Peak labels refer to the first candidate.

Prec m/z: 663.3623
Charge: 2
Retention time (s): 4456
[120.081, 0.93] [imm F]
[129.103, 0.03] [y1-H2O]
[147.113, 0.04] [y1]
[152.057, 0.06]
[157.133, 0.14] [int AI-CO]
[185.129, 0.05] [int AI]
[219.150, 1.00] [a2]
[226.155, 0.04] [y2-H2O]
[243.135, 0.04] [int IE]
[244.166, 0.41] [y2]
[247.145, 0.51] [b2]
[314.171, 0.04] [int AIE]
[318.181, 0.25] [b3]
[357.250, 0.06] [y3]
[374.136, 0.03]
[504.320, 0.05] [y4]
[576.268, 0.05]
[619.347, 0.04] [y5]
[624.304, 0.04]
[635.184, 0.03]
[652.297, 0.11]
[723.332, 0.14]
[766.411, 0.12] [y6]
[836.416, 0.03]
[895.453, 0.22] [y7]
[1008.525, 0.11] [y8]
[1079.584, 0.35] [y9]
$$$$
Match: FVAIEFDFLPK - 0.99
Modified residues: none
Molecular formula: C67H96N12O16
Theoretical neutral mass: 1324.7067 Da
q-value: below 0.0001
From protein: CbbQ/NirQ/NorQ/GpvN family protein (BruAb2_0929, Q576W9)
Neutral mass: 1324.710 Da

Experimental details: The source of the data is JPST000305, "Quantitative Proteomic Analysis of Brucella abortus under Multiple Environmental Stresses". Sample organism: Brucella abortus. Sample conditions: strain: 104-M; material: cells. The proteins were cleaved with trypsin. MS/MS acquired on Q Exactive.